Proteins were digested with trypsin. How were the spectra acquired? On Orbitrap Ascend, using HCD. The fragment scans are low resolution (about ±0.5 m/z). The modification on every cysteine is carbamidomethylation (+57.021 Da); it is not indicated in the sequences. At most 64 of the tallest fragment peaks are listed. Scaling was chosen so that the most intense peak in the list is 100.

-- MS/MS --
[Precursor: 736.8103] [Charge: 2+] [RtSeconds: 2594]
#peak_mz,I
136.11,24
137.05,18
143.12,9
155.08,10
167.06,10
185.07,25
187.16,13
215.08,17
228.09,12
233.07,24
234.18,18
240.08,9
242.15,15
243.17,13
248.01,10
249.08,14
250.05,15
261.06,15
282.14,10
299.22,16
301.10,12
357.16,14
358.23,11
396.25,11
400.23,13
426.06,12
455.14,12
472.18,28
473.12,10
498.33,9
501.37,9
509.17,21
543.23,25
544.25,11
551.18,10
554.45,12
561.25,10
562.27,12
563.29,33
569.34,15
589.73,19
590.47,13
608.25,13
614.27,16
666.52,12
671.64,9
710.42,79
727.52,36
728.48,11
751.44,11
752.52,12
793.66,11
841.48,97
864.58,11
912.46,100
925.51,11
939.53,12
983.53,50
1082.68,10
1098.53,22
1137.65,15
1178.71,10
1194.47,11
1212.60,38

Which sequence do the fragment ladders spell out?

A precursor at m/z 736.8103 with charge 2+ means a neutral mass of 1471.606 Da.

y series, C-terminal end first, starting from the mass of water plus a proton (19.018):
y? 185.07: +166.05 = an unresolved gap
y? 299.22: +114.15 = N
y? 400.23: +101.01 = T
y? 563.29: +163.06 = Y
y? 710.42: +147.13 = F
y? 841.48: +131.06 = M
y? 912.46: +70.98 = A
y? 983.53: +71.07 = A
y? 1098.53: +115.00 = D
y? 1212.60: +114.07 = N
MH+ minus the last y ion: 260.01 = maybe E + M, or F + L/I, or L/I + M(+15.99), or P + Y; order not shown

The b ions, taken from the N-terminus, build up from a proton (1.007):
b2 261.06: +260.05 = maybe E + M, or F + L/I, or L/I + M(+15.99), or P + Y; order not shown
b? 561.25: +300.19 = maybe H + Y, or N + W; order not shown

The steps fix (260.05 Da)NDAAMFYTN(166.05 Da), where a mass stands for residues that they leave open.

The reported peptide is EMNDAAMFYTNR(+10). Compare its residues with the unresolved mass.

260.05 = EM (calculated 260.083)
166.05 = R(+10) (calculated 166.109)
The peptide's calculated mass is 1471.610 Da.

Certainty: confident, 99%
Interpreted peaks:
185.07 → y1 +R(+10)
299.22 → y2 +N
400.23 → y3 +T
563.29 → y4 +Y
710.42 → y5 +F
841.48 → y6 +M
912.46 → y7 +A
983.53 → y8 +A
1098.53 → y9 +D
1212.60 → y10 +N
261.06 → b2 +EM
561.25 → b5 +NDA
167.06 → y1-H2O
282.14 → y2-NH3
357.16 → b3-H2O
472.18 → b4-H2O
543.23 → b5-H2O
614.27 → b6-H2O
233.07 → a2
727.52 → p-H2O²⁺
136.11 → immonium Y